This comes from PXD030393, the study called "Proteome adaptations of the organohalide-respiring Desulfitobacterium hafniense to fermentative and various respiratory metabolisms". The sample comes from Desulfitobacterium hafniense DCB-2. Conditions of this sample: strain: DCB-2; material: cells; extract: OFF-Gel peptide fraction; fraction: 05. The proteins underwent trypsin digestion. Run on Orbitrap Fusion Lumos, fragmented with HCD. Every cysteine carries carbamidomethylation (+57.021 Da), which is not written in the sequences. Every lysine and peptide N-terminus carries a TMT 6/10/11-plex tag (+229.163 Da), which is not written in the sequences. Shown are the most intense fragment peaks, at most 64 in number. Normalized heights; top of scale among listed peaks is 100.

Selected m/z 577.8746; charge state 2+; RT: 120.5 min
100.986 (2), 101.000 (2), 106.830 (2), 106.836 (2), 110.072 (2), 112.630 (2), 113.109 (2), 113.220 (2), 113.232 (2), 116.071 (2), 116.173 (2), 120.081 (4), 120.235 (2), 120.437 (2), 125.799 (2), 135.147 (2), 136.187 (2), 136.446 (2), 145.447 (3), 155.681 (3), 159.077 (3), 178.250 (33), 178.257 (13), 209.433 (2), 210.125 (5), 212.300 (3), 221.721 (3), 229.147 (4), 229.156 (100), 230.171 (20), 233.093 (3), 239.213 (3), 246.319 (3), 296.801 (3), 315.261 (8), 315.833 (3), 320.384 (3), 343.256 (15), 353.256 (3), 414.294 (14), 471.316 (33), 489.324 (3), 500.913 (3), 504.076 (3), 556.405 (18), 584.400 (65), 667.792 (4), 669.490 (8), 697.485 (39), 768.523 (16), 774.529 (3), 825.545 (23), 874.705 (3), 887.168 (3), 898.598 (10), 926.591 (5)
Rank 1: IAGLIAGTPL
Chance of being right: 0.99
PTMs: only the fixed ones | Elemental formula: C51[13C]4H96N11[15N]O14 | Calculated monoisotopic mass: 1153.7273 Da | Error: +6.3 ppm | Intensity explained: 72% | Bonds covered: 8 of 9 | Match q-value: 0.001 | From protein: Phage-like element pbsx protein XkdK (Dhaf_4803, B8FZ46) | Location: 168-177 | Stretches of unproven order: P9-L10
Labelled peaks:
100.986 2 n/a
101.000 2 n/a
106.830 2 n/a
106.836 2 n/a
110.072 2 n/a
112.630 2 n/a
113.109 2 n/a
113.220 2 n/a
113.232 2 n/a
116.071 2 n/a
116.173 2 n/a
120.081 4 n/a
120.235 2 n/a
120.437 2 n/a
125.799 2 n/a
135.147 2 n/a
136.187 2 n/a
136.446 2 n/a
145.447 3 n/a
155.681 3 n/a
159.077 3 int. GT
178.250 33 n/a
178.257 13 n/a
209.433 2 n/a
210.125 5 n/a
212.300 3 n/a
221.721 3 n/a
229.147 4 n/a
229.156 100 y2
230.171 20 cleaved tag
233.093 3 n/a
239.213 3 n/a
246.319 3 n/a
296.801 3 n/a
315.261 8 a1
315.833 3 n/a
320.384 3 n/a
343.256 15 b1
353.256 3 n/a
414.294 14 b2
471.316 33 b3
489.324 3 n/a
500.913 3 n/a
504.076 3 n/a
556.405 18 a4
584.400 65 b4
667.792 4 n/a
669.490 8 a5
697.485 39 b5
768.523 16 b6
774.529 3 n/a
825.545 23 b7
874.705 3 n/a
887.168 3 n/a
898.598 10 a8
926.591 5 b8